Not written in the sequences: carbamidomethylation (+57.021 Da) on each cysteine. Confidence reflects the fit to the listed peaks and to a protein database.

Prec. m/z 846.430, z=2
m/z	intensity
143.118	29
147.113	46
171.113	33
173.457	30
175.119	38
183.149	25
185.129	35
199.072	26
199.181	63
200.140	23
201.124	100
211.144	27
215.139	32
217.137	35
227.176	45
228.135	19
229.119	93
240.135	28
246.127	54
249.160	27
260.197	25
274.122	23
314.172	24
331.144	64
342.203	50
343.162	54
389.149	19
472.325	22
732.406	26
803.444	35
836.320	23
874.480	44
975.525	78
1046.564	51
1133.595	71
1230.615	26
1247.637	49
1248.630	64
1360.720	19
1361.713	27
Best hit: AVCLN(+0.98)SATAAMELALR - 60% / AVCLNSATAAMELALR selected as M+1 - 35%
A deamidated peptide is hard to tell from a heavier isotope of the unmodified one.
Protein: DegT/DnrJ/EryC1/StrS aminotransferase family protein (HMPREF0397_1958, D5RFH3)
Organism: Fusobacterium nucleatum
Measured neutral mass: 1690.845 Da
Identified fragments under the best match:
- 143.118: a(2)
- 171.113: b(2)
- 175.119: y(1)
- 274.122: int(AAM)
- 314.172: int(ELA)
- 331.144: b(3)
- 389.149: int(CLN(+0.98))
- 472.325: y(4)
- 732.406: y(6)
- 803.444: y(7)
- 874.480: y(8)
- 975.525: y(9)
- 1046.564: y(10)
- 1133.595: y(11)
- 1230.615: y(12)-H2O
- 1248.630: y(12)
- 1361.713: y(13)

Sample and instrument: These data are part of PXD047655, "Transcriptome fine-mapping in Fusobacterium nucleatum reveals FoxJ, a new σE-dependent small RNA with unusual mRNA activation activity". The sample originates from Fusobacterium nucleatum subsp. nucleatum ATCC 23726. Sample conditions: strain: ATCC 23726; material: cells; genome: NZ_CP028109.1. The proteins had been digested by trypsin. Spectra from Orbitrap Fusion, fragmentation method HCD.